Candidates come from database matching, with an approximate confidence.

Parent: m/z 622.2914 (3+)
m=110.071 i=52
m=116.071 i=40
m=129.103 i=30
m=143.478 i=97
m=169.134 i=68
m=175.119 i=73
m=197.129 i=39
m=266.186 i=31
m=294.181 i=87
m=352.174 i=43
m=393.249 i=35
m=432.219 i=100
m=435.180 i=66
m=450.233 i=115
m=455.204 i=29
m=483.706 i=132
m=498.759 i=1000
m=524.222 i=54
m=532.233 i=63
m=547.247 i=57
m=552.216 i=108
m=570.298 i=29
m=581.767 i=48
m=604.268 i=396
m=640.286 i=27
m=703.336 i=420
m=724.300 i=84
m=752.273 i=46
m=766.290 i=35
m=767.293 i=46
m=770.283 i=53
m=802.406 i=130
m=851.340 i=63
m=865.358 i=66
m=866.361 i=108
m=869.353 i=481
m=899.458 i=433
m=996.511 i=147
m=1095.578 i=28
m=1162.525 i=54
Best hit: NDNAHW(diox)VPPVVGDQER
Estimated confidence: very likely, 90%
Modified residues: dioxidation on W6; Monoisotopic mass: 1863.8500 Da; Error: +1.3 ppm; Backbone bonds with an ion: 10 of 15; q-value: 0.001; Organism: Caenorhabditis elegans; Order not shown by the fragments: N1-H5, Q14-E15
Matched peaks: 110.071 -> H immonium, 169.134 -> internal VP-CO, 175.119 -> y1, 197.129 -> internal VP, 294.181 -> internal VPP, 352.174 -> y6++, 393.249 -> internal VPPV, 432.219 -> y3, 435.180 -> b7++, 450.233 -> y8++, 455.204 -> internal HW(diox)V, 483.706 -> b8++, 498.759 -> y9++, 524.222 -> a5, 532.233 -> b9++, 547.247 -> y4, 552.216 -> b5, 581.767 -> b10++, 604.268 -> y5, 703.336 -> y6, 752.273 -> b6-H2O, 770.283 -> b6, 802.406 -> y7, 851.340 -> b7-H2O, 869.353 -> b7, 899.458 -> y8, 996.511 -> y9, 1095.578 -> y10, 1162.525 -> b10

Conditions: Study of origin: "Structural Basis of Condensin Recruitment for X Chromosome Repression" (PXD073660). The origin of the sample is Caenorhabditis elegans. Recorded for this sample: treatment: BS3 cross-linking; dose: 0.5 mM BS3; extract: in-gel trypsin digest of cross-linked bands. Protein digestion was performed with trypsin. MS/MS acquired on Orbitrap Ascend.